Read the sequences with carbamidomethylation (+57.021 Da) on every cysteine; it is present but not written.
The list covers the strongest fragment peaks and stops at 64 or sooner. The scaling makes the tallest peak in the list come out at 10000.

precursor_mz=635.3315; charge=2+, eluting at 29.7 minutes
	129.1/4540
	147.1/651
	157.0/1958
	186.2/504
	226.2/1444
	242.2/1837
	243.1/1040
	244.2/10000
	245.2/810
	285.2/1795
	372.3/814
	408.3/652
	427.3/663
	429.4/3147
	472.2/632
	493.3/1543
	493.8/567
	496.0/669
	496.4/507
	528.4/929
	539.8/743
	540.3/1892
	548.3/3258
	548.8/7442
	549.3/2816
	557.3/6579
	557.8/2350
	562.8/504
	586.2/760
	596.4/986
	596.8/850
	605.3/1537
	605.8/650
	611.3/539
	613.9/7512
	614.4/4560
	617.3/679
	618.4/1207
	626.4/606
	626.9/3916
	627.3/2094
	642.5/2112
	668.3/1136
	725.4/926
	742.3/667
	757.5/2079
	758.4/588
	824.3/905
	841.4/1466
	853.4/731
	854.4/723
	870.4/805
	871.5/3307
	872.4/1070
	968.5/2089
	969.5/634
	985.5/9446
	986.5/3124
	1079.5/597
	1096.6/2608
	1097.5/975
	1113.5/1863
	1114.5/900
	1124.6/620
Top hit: (carb)-IQNNDNVGKPK
Confidence in the match: 0.85
Theoretical neutral mass: 1268.6473 Da | Precursor mass error: +0.9 ppm | Share of listed intensity explained: 60% | Bonds covered: 10 of 10 | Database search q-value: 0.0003 | Source protein: Serine/arginine-rich splicing factor 4 (SRSF4, Q08170) | Protein positions: 277-287 | Taxon: Homo sapiens | Precursor neutral mass: 1268.648 Da | Stretches of unproven order: none
Fragment matches:
- 129.1: a1
- 147.1: y1
- 157.0: b1
- 226.2: y2-H2O
- 244.2: y2
- 285.2: b2
- 372.3: y3
- 427.3: y8-H2O^2+
- 429.4: y4
- 493.3: y9^2+
- 528.4: y5
- 548.3: y10-H2O^2+
- 557.3: y10^2+
- 611.3: b5-NH3
- 626.4: precursor-H2O^2+
- 642.5: y6
- 725.4: b6-NH3
- 742.3: b6
- 757.5: y7
- 758.4: y7 isotope
- 824.3: b7-NH3
- 841.4: b7
- 853.4: y8-H2O
- 870.4: a8
- 871.5: y8
- 872.4: y8 isotope
- 968.5: y9-NH3
- 969.5: y9-NH3 isotope
- 985.5: y9
- 986.5: y9 isotope
- 1096.6: y10-NH3
- 1097.5: y10-NH3 isotope
- 1113.5: y10
- 1114.5: y10 isotope

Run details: Species: Homo sapiens. The protein sample was treated with trypsin for digestion. Fragment spectra were generated by HCD and measured on Orbitrap Fusion Lumos. The fragment scans are low resolution (about ±0.5 m/z).